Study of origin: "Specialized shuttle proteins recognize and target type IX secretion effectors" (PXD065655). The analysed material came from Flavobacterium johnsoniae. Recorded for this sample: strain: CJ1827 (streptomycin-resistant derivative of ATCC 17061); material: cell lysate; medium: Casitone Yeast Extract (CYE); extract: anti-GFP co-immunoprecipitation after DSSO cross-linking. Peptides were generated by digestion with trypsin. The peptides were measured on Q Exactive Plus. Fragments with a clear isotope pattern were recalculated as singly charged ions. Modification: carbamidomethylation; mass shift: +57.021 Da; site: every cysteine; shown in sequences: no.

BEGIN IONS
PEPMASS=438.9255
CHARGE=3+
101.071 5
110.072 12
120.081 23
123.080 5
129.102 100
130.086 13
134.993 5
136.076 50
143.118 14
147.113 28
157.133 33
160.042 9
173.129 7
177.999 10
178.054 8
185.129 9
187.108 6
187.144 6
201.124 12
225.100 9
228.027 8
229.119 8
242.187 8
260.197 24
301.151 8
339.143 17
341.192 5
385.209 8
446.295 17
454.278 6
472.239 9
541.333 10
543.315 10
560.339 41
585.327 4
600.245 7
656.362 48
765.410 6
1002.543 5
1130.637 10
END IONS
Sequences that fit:
  ALKVEDVNSVLK (confidence 0.99)
Calculated monoisotopic mass: 1313.7555 Da
Matched intensity: 60%
Bonds covered: 8 of 11
Measured neutral mass: 1313.755 Da
Ion assignments:
| m/z | ion |
|---|---|
| 129.102 | y1-H2O |
| 130.086 | y1-NH3 |
| 147.113 | y1 |
| 157.133 | a2 |
| 185.129 | b2 |
| 242.187 | y2-H2O |
| 260.197 | y2 |
| 301.151 | internal-VNS |
| 446.295 | y4 |
| 472.239 | internal-KVED |
| 541.333 | b5 |
| 543.315 | y5-NH3 |
| 560.339 | y5 |
| 656.362 | b6 |
| 1002.543 | y9 |
| 1130.637 | y10 |